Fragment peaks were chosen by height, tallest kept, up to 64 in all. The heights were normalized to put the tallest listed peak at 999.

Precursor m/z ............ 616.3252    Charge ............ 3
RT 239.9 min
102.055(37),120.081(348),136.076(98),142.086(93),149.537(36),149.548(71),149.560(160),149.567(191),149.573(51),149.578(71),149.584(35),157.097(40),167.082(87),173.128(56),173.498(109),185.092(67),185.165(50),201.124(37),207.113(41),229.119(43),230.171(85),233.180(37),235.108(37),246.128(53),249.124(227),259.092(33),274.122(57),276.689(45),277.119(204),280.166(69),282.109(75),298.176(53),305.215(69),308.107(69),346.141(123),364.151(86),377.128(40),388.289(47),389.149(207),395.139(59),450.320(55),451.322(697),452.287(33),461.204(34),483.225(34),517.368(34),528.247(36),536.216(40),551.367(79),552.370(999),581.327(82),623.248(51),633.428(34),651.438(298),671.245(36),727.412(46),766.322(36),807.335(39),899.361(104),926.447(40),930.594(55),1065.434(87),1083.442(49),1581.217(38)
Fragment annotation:
102.055	immonium E
120.081	immonium F
157.097	int PS-CO
167.082	int PS-H2O
173.128	int SL-CO
185.092	int PS
201.124	int SL
207.113	int SF-CO
229.119	int LD
235.108	int SF
246.128	int C(+57.02)L-CO
249.124	a2
274.122	int C(+57.02)L
276.689	y2++
277.119	b2
280.166	int PSL-H2O
298.176	int PSL
305.215	cleaved tag
308.107	int FC(+57.02)
346.141	b3-H2O
364.151	b3
377.128	int SFC(+57.02)-H2O
389.149	int C(+57.02)LD
395.139	int SFC(+57.02)
451.322	y1
536.216	int FC(+57.02)LD
552.370	y2
633.428	y3-H2O
651.438	y3
671.245	b5
766.322	b6-H2O
899.361	b7
930.594	y6-H2O
1065.434	b9-H2O
1083.442	b9
Match: FESFC(+57.02)LDPSLVTK(+304.21)
Confidence in the match: 99%
Not ruled out: n/a
Molecular formula: C78[13C]7H132N16[15N]2O25S; Theoretical neutral mass: 1845.9507 Da; Error: +1.6 ppm; Bonds covered: 8 of 12; Taxon: Mus musculus

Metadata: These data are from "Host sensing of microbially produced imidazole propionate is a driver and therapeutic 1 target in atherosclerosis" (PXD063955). In terms of species, the sample is from Mus musculus. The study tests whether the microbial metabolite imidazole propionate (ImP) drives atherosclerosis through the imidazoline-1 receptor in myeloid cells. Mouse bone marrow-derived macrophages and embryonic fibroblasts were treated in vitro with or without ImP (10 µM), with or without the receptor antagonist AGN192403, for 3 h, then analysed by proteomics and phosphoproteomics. Digestion protease: trypsin. The peptide ions were fragmented by HCD; the mass spectrometer was Orbitrap Fusion.